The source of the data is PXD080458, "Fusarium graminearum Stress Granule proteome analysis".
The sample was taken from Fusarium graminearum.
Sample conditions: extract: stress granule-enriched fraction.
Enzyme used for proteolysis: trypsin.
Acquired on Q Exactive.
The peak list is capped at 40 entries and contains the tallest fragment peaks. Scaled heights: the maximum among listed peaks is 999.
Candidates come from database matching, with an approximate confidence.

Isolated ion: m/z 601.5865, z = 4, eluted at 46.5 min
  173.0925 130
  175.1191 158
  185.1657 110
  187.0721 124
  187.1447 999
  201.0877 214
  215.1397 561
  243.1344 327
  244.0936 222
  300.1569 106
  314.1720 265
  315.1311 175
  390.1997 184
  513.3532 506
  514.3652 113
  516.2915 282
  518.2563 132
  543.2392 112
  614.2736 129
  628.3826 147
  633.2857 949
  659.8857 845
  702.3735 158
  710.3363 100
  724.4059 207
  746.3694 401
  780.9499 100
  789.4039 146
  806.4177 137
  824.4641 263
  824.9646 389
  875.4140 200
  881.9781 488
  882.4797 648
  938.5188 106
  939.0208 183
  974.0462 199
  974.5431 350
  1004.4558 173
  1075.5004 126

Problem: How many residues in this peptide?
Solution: Length: 21 residues.

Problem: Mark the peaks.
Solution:
175.1191: y(1) +R
513.3532: y(4) +KPL
628.3826: y(5) +D
659.8857: y(11)^2+
724.4059: y(12)^2+ +E
780.9499: y(13)^2+ +I
824.4641: y(14)^2+ +S
881.9781: y(15)^2+ +D
938.5188: y(16)^2+ +I
974.0462: y(17)^2+ +A
215.1397: b(2) +TL
187.1447: a(2)
173.0925: int. EA-CO
201.0877: int. EA
243.1344: int. LE
300.1569: int. AID
314.1720: int. LEA
824.9646: y(14)^2+ 13C
882.4797: y(15)^2+ 13C
939.0208: y(16)^2+ 13C
974.5431: y(17)^2+ 13C

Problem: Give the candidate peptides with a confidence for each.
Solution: TLLEAIDSIEPPKRPN(deam)DKPLR (confidence 90%)

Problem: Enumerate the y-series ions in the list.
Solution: y1, y4, y5, y11, y12, y13, y14, y15, y16 and y17.